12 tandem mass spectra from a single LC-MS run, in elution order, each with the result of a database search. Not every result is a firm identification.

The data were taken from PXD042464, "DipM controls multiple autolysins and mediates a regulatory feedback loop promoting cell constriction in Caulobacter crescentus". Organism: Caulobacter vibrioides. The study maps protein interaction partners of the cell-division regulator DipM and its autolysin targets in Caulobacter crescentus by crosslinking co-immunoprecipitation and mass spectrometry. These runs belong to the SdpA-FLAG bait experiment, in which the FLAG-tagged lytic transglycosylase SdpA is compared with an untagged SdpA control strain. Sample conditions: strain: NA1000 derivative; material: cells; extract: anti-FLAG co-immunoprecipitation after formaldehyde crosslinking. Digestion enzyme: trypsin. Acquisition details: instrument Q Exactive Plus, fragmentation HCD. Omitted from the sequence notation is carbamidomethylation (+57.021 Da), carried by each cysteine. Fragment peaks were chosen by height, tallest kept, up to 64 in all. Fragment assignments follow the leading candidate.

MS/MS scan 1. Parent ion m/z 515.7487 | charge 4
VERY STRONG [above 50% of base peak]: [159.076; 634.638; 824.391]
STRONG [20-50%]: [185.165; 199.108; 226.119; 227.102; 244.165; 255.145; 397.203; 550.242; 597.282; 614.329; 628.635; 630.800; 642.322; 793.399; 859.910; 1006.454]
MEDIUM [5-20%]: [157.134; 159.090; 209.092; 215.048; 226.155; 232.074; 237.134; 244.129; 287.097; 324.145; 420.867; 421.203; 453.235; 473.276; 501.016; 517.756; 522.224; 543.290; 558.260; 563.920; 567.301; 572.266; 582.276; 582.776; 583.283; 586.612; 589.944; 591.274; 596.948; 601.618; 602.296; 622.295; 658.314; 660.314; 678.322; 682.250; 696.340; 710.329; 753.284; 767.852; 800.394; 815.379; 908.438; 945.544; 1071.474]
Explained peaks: y2 +HV 255.15, y7 678.32, y9^2 +AR 453.24, y10^2 +E 517.76, y11^2 +E 582.28, y12^2 +P 630.80, y12^3 420.87, y16^3 596.95, y17^3 +L 634.64, y18^3 +A 658.31, b2 +SA 159.08, b5 +LDR 543.29, b7 +QE 800.39, y2-H2O 237.13, y7-H2O 660.31, y12-NH3^2 622.30, a3 244.17, int(PEEAR) 583.28, y11^2 M+1 582.78, y16^3 M+1 597.28
Shortlist:
  SALDRQEPEEARPGPGDHV (prob. 99%)
Molecular formula: C85H134N28O32 | Share of listed intensity explained: 36% | Backbone bonds with an ion: 10 of 18 | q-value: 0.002

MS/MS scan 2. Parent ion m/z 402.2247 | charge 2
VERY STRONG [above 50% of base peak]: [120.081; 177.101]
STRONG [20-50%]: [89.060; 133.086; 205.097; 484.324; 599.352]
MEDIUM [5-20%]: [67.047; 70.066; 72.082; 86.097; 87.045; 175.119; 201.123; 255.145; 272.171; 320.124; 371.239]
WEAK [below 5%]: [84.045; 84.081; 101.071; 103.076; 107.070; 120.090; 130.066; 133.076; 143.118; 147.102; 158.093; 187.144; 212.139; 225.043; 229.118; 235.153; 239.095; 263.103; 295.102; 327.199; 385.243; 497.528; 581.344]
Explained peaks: y1 +R 175.12, y2 +P 272.17, y3 +V 371.24, y4 +I 484.32, y5 +D 599.35, b2 +GF 205.10, b3 +D 320.12, y1-NH3 158.09, y2-NH3 255.15, y5-H2O 581.34, a2 177.10, int(DI-CO) 201.12, int(DI) 229.12, int(FD) 263.10, imm(P) 70.07, imm(V) 72.08, imm(L/I) 86.10, imm(F) 120.08
Shortlist:
  GFDIVPR (prob. 98%)
Molecular formula: C37H58N10O10 | Share of listed intensity explained: 71% | Backbone bonds with an ion: 5 of 6 | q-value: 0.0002

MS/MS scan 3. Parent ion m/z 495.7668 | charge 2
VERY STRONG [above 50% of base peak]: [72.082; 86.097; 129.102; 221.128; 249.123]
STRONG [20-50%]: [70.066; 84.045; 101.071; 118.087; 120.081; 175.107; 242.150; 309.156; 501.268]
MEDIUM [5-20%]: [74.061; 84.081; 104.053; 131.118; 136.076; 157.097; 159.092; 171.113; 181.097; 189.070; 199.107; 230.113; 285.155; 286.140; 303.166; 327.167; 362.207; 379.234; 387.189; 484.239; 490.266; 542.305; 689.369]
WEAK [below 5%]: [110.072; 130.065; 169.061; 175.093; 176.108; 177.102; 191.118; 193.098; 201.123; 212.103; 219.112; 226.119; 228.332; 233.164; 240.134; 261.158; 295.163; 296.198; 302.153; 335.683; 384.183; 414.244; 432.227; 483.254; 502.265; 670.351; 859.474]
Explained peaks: y1 +V 118.09, y2 +G 175.11, y3 +Q 303.17, y5 +PT 501.27, b2 +TF 249.12, b3 +I 362.21, b4 +Q 490.27, y2-H2O 157.10, y3-H2O 285.16, y3-NH3 286.14, y4-NH3 387.19, y5-H2O 483.25, y5-NH3 484.24, b6-H2O 670.35, a1 74.06, a2 221.13, int(PT-CO) 171.11, int(PT-H2O) 181.10, int(PT) 199.11, int(TQ-H2O) 212.10, int(QP) 226.12, int(TQ) 230.11, int(FI-CO) 233.16, int(IQ) 242.15, int(FI) 261.16, int(QPT-H2O) 309.16, int(QPT) 327.17, imm(P) 70.07, imm(V) 72.08, imm(Q-NH3) 84.05, imm(L/I) 86.10, imm(Q) 101.07, imm(F) 120.08
Shortlist:
  TFIQPTQGV (prob. 99%)
Molecular formula: C45H71N11O14 | Share of listed intensity explained: 80% | Backbone bonds with an ion: 6 of 8 | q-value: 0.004

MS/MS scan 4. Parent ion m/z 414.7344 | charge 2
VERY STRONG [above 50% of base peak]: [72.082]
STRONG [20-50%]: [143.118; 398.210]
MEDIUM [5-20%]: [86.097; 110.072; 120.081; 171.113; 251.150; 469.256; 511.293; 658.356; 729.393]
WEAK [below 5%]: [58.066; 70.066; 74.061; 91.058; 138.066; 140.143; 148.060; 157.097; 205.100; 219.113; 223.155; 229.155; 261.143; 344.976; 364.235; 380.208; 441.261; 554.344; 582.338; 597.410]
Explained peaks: y1 +E 148.06, y2 +L 261.14, y4 +LH 511.29, y5 +F 658.36, y6 +A 729.39, b2 +VA 171.11, a2 143.12, int(AF) 219.11, int(LH-CO) 223.16, int(LH) 251.15, int(LHL) 364.24, int(AFLH) 469.26, imm(V) 72.08, imm(L/I) 86.10, imm(H) 110.07, imm(F) 120.08
Shortlist:
  VAFLHLE (prob. 90%)
Molecular formula: C40H61N9O10 | Share of listed intensity explained: 81% | Backbone bonds with an ion: 5 of 6 | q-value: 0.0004

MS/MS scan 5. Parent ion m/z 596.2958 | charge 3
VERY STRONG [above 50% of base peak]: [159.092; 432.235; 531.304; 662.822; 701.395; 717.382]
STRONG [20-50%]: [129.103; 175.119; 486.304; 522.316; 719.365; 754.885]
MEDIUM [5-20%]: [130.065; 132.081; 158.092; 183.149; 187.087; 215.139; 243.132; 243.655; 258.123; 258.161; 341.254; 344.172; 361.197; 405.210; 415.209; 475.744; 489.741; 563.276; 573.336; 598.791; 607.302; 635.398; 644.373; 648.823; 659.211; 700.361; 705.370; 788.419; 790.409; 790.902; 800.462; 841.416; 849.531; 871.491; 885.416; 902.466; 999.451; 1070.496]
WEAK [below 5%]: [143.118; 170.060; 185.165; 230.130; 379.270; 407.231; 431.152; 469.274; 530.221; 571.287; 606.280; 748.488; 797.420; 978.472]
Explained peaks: y1 +R 175.12, y2 +W 361.20, y3 +A 432.24, y4 +V 531.30, y5 +W 717.38, y6 +A 788.42, y7 +N 902.47, b3 +KIV 341.25, b9 885.42, b10 +N 999.45, b11 +A 1070.50, y1-NH3 158.09, y2-NH3 344.17, y3-NH3 415.21, y5-NH3 700.36, int(AW-CO) 230.13, int(AW) 258.12, imm(W) 159.09
Shortlist:
  KIVSDGN[-17.0265]GMNAWVAWR (prob. 65%)

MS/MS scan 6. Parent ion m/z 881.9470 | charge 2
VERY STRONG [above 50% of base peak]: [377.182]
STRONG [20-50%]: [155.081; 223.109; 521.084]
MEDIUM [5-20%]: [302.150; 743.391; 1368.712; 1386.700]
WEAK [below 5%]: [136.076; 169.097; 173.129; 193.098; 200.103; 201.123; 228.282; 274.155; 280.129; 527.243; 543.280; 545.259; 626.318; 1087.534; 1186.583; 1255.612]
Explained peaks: y2 +FG 223.11, y3 +G 280.13, y4 +P 377.18, b2 +SI 201.12, b6 545.26, b11 1087.53, b12 +V 1186.58, b14 +SI 1386.70, b6-H2O 527.24, b7-H2O 626.32, b13-H2O 1255.61, b14-H2O 1368.71, a2 173.13, int(PG) 155.08, int(PGF) 302.15
Shortlist:
  SISDAAVKGEEVSIPGFG (prob. 90%)
Molecular formula: C77H123N19O28 | Share of listed intensity explained: 78% | Backbone bonds with an ion: 7 of 17 | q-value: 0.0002

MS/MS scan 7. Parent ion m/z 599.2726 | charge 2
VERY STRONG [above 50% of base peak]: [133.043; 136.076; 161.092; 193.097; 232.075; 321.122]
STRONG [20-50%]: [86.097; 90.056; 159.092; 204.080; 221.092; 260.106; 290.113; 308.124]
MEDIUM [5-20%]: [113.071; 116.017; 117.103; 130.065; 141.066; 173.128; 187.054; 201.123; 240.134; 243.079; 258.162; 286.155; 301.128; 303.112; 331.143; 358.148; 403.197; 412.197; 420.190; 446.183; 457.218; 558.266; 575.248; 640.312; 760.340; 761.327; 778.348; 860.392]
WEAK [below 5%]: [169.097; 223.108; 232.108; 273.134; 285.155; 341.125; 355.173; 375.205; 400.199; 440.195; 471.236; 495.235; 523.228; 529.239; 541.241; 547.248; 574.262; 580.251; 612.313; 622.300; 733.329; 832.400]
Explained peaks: y1 +A 90.06, y2 +A 161.09, y3 +C 321.12, y4 +V 420.19, b2 +GY 221.09, b3 +S 308.12, b7 778.35, y3-H2O 303.11, b3-H2O 290.11, b4-H2O 403.20, b6-H2O 574.26, b6-NH3 575.25, b7-H2O 760.34, b7-NH3 761.33, b8-NH3 860.39, a2 193.10, int(SL-CO) 173.13, int(SL) 201.12, int(CA-CO) 204.08, int(CA) 232.08, int(WV-CO) 258.16, int(VC) 260.11, int(NW-CO) 273.13, int(LGN) 285.16, int(WV) 286.16, int(NW) 301.13, int(VCA) 331.14, int(GNW) 358.15, int(NWV) 400.20, int(WVC) 446.18, int(GNWV) 457.22, int(LGNW) 471.24, imm(L/I) 86.10, imm(C(cam)) 133.04, imm(Y) 136.08, imm(W) 159.09
Shortlist:
  GYSLGNWVCAA (prob. 99%)
Molecular formula: C53H76N14O16S | Share of listed intensity explained: 84% | Backbone bonds with an ion: 6 of 10 | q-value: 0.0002

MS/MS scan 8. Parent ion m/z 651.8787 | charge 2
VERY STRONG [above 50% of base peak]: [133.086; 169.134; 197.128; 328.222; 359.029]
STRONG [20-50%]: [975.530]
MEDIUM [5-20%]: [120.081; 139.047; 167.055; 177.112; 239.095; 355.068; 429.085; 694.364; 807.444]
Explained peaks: y3 +PVL 328.22, b6 694.36, b7 +I 807.44, b9 +PA 975.53, imm(F) 120.08
Shortlist:
  KFSISMIPAPVL (prob. 90%)
Molecular formula: C62H103N13O15S | Share of listed intensity explained: 29% | Backbone bonds with an ion: 3 of 11 | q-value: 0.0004

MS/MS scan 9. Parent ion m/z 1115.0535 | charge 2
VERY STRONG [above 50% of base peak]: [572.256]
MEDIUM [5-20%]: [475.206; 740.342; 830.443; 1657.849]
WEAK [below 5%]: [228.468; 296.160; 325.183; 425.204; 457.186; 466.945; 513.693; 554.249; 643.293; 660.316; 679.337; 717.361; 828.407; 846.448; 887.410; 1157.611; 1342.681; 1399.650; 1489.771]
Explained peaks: y4 475.21, y5 +P 572.26, y6 +A 643.29, y7 +P 740.34, y8 +F 887.41, y13 1399.65, b7 717.36, b8 +L 830.44, b11 +PMV 1157.61, b13 +AN 1342.68, b14 +F 1489.77, b16 +PA 1657.85, y4-H2O 457.19, y5-H2O 554.25, int(PPT) 296.16, int(PPTE) 425.20, int(PMVANF) 660.32
Shortlist:
  KGMDTLALPMVANFPAPPTEE (prob. 90%)
Molecular formula: C99H157N23O31S2 | Share of listed intensity explained: 92% | Backbone bonds with an ion: 8 of 20 | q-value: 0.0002

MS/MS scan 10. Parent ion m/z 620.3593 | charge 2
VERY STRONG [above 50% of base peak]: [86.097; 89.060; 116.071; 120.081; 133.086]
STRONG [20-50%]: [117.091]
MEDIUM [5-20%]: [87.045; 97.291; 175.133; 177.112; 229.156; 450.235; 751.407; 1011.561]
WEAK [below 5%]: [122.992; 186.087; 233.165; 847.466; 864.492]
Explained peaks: y1 +P 116.07, y2 +L 229.16, b2 +QG 186.09, b8 751.41, b9 +I 864.49, b10 +F 1011.56, b5-NH3 450.24, b9-NH3 847.47, imm(L/I) 86.10, imm(F) 120.08
Shortlist:
  QGPIAVGQIFLP (prob. 90%)
Molecular formula: C59H94N14O15 | Share of listed intensity explained: 60% | Backbone bonds with an ion: 5 of 11 | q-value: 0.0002

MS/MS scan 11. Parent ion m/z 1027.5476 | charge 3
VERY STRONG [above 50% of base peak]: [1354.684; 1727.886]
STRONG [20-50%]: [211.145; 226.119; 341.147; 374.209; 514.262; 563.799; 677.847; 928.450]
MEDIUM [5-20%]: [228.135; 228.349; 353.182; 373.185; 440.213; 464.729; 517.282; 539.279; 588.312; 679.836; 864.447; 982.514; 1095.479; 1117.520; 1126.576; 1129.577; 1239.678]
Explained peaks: y10 982.51, y11 +F 1129.58, y13 +PQ 1354.68, y13^2 677.85, y16 +PLY 1727.89, y16^2 864.45, b2 +QV 228.14, b5 +AAF 517.28, b6 +A 588.31, b9 +PDQ 928.45, b11 +VV 1126.58, b12 +L 1239.68, b4-NH3 353.18, int(LP) 211.15, int(PQ) 226.12, int(PDQ) 341.15, int(PQF) 373.19, int(PLY) 374.21, int(PDQV) 440.21, int(PDQVV) 539.28
Shortlist:
  QVAAFAPDQVVLLPLYPQFSTTTTGSSLK isolated at M+1 (prob. 90%)
Molecular formula: C142H223N33O43 | Share of listed intensity explained: 80% | Backbone bonds with an ion: 10 of 28 | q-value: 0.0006

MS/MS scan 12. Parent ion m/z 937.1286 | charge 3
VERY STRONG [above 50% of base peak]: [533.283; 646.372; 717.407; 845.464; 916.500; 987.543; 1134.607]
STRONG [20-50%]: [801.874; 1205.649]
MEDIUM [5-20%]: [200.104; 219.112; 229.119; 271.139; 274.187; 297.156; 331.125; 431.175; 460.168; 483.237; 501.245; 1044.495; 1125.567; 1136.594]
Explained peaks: y2 +VR 274.19, y4 +CV 533.28, y5 +L 646.37, y6 +A 717.41, y7 +Q 845.46, y8 +A 916.50, y9 +A 987.54, y10 +F 1134.61, y11 +A 1205.65, b5 501.25, b10 1044.50, b5-H2O 483.24, b11-H2O 1125.57, int(AQ) 200.10, int(AF) 219.11, int(DL) 229.12, int(AAQ) 271.14, int(ESN) 331.13, int(SDLD) 431.18, int(ESNE) 460.17
Shortlist:
  AGWSVSDLDLVESNEAFAAQALCVVR isolated at M+2 (prob. 90%)
Molecular formula: C122H191N33O41S | Share of listed intensity explained: 94% | Backbone bonds with an ion: 11 of 25 | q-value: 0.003